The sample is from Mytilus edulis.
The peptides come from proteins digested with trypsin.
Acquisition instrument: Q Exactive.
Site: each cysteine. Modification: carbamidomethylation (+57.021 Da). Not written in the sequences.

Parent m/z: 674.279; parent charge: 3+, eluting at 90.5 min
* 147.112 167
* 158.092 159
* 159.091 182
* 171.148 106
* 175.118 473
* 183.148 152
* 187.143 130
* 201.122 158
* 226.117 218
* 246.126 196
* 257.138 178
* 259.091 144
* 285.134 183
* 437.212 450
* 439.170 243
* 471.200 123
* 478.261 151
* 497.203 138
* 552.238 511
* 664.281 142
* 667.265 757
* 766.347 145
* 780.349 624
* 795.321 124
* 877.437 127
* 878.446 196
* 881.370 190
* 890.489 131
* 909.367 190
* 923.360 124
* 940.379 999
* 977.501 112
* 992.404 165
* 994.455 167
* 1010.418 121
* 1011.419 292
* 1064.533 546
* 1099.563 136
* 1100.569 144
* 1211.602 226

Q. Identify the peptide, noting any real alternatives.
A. WDHPQMNTACLDDFDR [confident, 99%]

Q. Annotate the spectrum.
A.
y1-NH3	158.092
W immonium	159.091
y1	175.118
int PQ	226.117
y3	437.212
b3	439.170
int PQMN	471.200
y4	552.238
b5	664.281
y5	667.265
y6	780.349
b6	795.321
a7	881.370
b7	909.367
y7-NH3	923.360
y7	940.379
b8-H2O	992.404
b8	1010.418
y8	1011.419

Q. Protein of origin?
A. cAMP-dependent protein kinase (MEDL_6156, A0A8S3Q8S5), residues 31 to 46 (shared; other genes: 1).

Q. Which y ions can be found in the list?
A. y1, y3, y4, y5, y6, y7 and y8.

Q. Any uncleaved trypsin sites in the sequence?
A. No missed cleavages.

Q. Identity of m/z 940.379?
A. The identity of the m/z 940.379 peak is y7: the last 7 residues (CLDDFDR), charge 1+.